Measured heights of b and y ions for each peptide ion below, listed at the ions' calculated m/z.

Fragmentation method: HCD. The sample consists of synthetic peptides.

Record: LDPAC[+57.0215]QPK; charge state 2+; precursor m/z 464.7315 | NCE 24
• (147.113,0.06) "y1"
• (229.118,0.14) "b2"
• (244.166,0.04) "y2"
• (350.676,1.00) "y6^2+"
• (408.189,0.03) "y7^2+"
• (532.255,0.07) "y4"
• (603.292,0.05) "y5"
• (700.345,0.26) "y6"
• (782.350,0.08) "b7"
• (815.372,0.05) "y7"

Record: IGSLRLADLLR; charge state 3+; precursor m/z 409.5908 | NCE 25
• (171.113,0.02) "b2"
• (175.119,0.01) "y1"
• (201.147,0.01) "y3^2+"
• (258.145,0.01) "b3"
• (258.661,0.01) "y4^2+"
• (264.169,0.01) "b5^2+"
• (288.203,0.01) "y2"
• (320.711,0.01) "b6^2+"
• (356.229,0.01) "b7^2+"
• (401.287,0.04) "y3"
• (413.743,0.01) "b8^2+"
• (428.772,0.01) "y7^2+"
• (485.314,0.01) "y8^2+"
• (516.314,0.01) "y4"
• (527.330,0.01) "b5"
• (528.830,0.18) "y9^2+"
• (557.341,1.00) "y10^2+"
• (587.351,0.01) "y5"
• (640.414,0.01) "b6"
• (700.435,0.01) "y6"
• (711.451,0.01) "b7"
• (826.478,0.01) "b8"
• (939.562,0.01) "b9"

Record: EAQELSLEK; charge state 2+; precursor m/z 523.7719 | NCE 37
• (147.113,0.44) "y1"
• (201.087,0.09) "b2"
• (238.639,0.01) "y4^2+"
• (276.155,0.56) "y2"
• (295.181,0.01) "y5^2+"
• (329.146,0.09) "b3"
• (389.239,0.36) "y3"
• (423.732,0.01) "y7^2+"
• (476.271,1.00) "y4"
• (589.356,0.51) "y5"
• (658.304,0.01) "b6"
• (718.398,0.40) "y6"
• (846.457,0.08) "y7"
• (917.494,0.02) "y8"

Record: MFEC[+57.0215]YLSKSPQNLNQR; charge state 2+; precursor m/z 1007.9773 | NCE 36
• (175.119,0.09) "y1"
• (279.116,0.39) "b2"
• (303.178,0.06) "y2"
• (408.159,0.31) "b3"
• (417.220,0.10) "y3"
• (530.305,0.10) "y4"
• (568.189,0.12) "b4"
• (644.347,0.11) "y5"
• (731.253,0.06) "b5"
• (772.406,0.04) "y6"
• (804.402,0.01) "y13^2+"
• (844.337,0.02) "b6"
• (868.923,0.02) "y14^2+"
• (869.459,1.00) "y7"
• (942.457,0.02) "y15^2+"
• (956.491,0.94) "y8"
• (1084.586,0.37) "y9"
• (1146.496,0.06) "b9"
• (1171.618,0.81) "y10"
• (1284.702,0.43) "y11"
• (1447.765,0.12) "y12"
• (1607.796,0.02) "y13"